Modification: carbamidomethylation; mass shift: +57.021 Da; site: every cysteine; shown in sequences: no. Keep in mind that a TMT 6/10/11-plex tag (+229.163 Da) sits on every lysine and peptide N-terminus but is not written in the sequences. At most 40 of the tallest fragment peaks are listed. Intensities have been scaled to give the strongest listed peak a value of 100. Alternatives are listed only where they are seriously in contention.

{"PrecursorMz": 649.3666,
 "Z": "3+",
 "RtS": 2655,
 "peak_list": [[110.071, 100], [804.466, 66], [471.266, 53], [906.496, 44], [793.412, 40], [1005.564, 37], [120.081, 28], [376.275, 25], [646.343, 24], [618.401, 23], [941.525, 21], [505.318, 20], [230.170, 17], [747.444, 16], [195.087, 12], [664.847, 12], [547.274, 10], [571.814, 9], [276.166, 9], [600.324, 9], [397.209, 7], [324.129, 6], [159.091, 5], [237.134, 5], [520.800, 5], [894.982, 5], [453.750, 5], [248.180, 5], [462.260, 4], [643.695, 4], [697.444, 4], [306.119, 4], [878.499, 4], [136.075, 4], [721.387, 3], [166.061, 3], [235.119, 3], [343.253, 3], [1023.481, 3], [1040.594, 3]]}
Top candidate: GMEVFLVHGELEK
Posterior probability: 99%
Other contenders: nothing close
Modifications: only the fixed ones
Formula: C83[13C]8H146N18[15N]2O24S
Calculated mass: 1945.0749 Da
Precursor error: +1.6 ppm
Protein match: MBL fold metallo-hydrolase (DQK91_08175, A0A6P1ZHB3)
Location: 435-447
Neutral mass: 1945.078 Da
Order not fixed by the main ion series: G1-E3
Ions assigned: Imm-H (110.071), Imm-F (120.081), internal HG (195.087), tag ion (230.170), internal VH (237.134), internal HGE-H2O (306.119), internal HGE (324.129), y1 (376.275), y6-H2O++ (462.260), y6++ (471.266), y2 (505.318), y7++ (520.800), b3 (547.274), b8++ (571.814), b9++ (600.324), y3 (618.401), p-NH3+++ (643.695), b4 (646.343), b10++ (664.847), b11++ (721.387), y4 (747.444), b5 (793.412), y5 (804.466), a6 (878.499), b6 (906.496), y6 (941.525), b7 (1005.564), y7 (1040.594)

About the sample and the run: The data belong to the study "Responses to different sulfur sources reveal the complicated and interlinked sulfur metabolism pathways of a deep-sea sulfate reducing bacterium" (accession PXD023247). The origin of the sample is Oceanidesulfovibrio marinus. Conditions of this sample: run type: fraction series; strain: CS1; material: cells. The digesting enzyme was trypsin. Instrument: Q Exactive Plus, HCD.